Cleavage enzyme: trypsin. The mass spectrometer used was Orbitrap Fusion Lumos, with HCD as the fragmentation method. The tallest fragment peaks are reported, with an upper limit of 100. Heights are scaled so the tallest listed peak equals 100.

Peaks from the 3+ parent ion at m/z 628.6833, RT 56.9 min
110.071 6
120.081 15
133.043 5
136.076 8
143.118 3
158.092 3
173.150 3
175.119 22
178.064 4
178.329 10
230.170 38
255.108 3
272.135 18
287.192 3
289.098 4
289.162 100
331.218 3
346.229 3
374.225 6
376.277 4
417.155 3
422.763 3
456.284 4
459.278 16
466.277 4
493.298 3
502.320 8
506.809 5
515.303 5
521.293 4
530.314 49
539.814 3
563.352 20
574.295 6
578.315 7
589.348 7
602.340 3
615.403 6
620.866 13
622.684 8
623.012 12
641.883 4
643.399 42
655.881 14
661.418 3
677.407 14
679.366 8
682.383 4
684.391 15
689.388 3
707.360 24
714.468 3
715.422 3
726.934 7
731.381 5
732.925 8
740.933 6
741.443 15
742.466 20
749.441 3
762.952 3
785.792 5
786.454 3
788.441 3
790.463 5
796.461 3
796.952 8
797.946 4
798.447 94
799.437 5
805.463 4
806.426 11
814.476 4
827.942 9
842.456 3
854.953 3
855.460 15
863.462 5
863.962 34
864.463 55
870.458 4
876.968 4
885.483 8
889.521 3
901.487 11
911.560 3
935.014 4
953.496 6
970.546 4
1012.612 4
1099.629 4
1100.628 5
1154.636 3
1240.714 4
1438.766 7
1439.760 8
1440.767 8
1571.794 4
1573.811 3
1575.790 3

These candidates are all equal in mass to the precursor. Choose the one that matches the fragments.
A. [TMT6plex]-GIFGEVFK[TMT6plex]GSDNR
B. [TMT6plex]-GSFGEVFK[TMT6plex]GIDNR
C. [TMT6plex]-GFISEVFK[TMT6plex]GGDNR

Answer: B ([TMT6plex]-GSFGEVFK[TMT6plex]GIDNR). Matched ions (b and y): 7 for A, 20 for B and 7 for C.

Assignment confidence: 0.99
Fragment matches: imm. F = 120.081 | y1-NH3+ = 158.092 | y1+ = 175.119 | tag ion = 230.170 | y2-NH3+ = 272.135 | b1+ = 287.192 | y2+ = 289.162 | a2+ = 346.229 | b2+ = 374.225 | y6++ = 466.277 | a3+ = 493.298 | b3+ = 521.293 | y7++ = 539.814 | y5+ = 574.295 | b4+ = 578.315 | y8++ = 589.348 | precursor-H2O+++ = 622.684 | precursor-NH3+++ = 623.012 | b8++ = 655.881 | a5+ = 679.366 | y10++ = 682.383 | b9++ = 684.391 | b5+ = 707.360 | b10++ = 740.933 | b11++ = 798.447 | y12++ = 799.437 | b6+ = 806.426 | b12++ = 855.460 | b7+ = 953.496
Likely also present: [TMT6plex]-TQAIVC[Carbamidomethyl]QQLDLTHLK[TMT6plex]ER/4 at m/z 628.61, with b2+ = 459.278 | b3+ = 530.314 | b4+ = 643.399 | y3+ = 661.418 | b5+ = 742.466 | y5+ = 911.560 | y6+ = 1012.612